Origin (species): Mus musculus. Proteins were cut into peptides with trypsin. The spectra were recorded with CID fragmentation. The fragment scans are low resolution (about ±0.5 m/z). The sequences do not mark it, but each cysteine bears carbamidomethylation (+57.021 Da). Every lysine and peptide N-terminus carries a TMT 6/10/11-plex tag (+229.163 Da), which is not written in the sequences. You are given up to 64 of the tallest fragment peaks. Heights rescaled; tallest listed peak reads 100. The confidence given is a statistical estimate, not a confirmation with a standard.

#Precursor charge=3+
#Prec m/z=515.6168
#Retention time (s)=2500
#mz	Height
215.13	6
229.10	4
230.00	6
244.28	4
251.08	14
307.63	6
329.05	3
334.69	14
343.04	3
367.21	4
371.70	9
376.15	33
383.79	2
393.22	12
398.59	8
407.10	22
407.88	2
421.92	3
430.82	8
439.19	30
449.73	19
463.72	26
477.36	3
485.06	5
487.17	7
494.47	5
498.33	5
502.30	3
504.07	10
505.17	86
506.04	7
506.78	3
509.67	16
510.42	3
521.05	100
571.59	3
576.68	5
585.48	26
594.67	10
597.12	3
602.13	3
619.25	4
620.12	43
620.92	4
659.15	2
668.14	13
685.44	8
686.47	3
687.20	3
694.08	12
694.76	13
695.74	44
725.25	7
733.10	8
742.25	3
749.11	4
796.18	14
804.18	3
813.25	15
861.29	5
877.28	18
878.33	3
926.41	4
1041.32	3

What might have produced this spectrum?
1. YINEQYEK, 99%

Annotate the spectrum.
m/z 376.15: y1
m/z 505.17: y2
m/z 668.14: y3
m/z 334.69: y3 2+
m/z 796.18: y4
m/z 398.59: y4 2+
m/z 463.72: y5 2+
m/z 393.22: b1
m/z 620.12: b3
m/z 749.11: b4
m/z 877.28: b5
m/z 439.19: b5 2+
m/z 521.05: b6 2+
m/z 585.48: b7 2+
m/z 487.17: y2-H2O
m/z 509.67: precursor-H2O 3+
m/z 878.33: b5 isotope

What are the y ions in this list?
y1, y2, y3, y4 and y5.